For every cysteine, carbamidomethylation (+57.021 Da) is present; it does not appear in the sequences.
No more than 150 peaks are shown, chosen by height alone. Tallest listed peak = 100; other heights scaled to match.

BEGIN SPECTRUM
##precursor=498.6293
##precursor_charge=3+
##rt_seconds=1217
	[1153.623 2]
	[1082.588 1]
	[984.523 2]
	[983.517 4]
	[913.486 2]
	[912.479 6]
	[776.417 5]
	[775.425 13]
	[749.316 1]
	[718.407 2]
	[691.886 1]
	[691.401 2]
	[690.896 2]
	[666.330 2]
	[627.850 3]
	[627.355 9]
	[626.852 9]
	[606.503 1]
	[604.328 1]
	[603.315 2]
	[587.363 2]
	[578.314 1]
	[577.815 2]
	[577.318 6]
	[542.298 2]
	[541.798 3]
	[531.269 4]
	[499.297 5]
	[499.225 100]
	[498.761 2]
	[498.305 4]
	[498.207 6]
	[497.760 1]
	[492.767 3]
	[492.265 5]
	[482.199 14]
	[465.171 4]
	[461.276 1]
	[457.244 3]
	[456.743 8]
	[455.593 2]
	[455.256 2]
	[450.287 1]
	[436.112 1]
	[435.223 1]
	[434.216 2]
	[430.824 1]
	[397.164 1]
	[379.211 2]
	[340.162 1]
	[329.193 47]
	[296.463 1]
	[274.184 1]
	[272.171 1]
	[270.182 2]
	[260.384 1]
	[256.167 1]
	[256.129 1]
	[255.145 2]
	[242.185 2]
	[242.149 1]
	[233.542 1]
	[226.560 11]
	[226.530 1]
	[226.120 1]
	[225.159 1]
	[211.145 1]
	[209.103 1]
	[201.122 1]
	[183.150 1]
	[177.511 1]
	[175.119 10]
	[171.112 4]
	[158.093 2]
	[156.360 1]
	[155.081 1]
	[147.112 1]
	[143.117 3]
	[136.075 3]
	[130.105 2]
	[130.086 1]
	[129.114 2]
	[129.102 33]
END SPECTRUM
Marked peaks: 175.119 y1+, 587.363 y5+, 718.407 y6+, 775.425 y7+, 912.479 y8+, 456.743 y8++, 983.517 y9+, 492.265 y9++, 1082.588 y10+, 541.798 y10++, 1153.623 y11+, 577.318 y11++, 626.852 y12++, 690.896 y13++, 242.185 b2+, 158.093 y1-NH3+, 225.159 b2-NH3+, 242.149 internal AVA, 270.182 internal VAV, 379.211 internal AVAH, 397.164 internal AHGM, 129.114 imm(R), 457.244 y8++ isotope, 492.767 y9++ isotope, 542.298 y10++ isotope, 577.815 y11++ isotope, 578.314 y11++ 2nd isotope, 627.355 y12++ isotope, 691.401 y13++ isotope, 913.486 y8+ isotope, 984.523 y9+ isotope
What it could be: {"IKVAVAHGMANVKR": "secure, 99%"}
Modified residues: none
Monoisotopic mass: 1492.8660 Da
Share of listed intensity explained: 27%
Taxon: Fervidobacterium changbaicum
Neutral mass: 1492.866 Da

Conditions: Derived from Fervidobacterium changbaicum. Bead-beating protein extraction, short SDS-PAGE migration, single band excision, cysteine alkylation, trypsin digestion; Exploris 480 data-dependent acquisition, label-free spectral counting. Sample details: strain: CBS-1; genome: CP026721. Protease used: trypsin. The mass spectrometer was Orbitrap Exploris 480.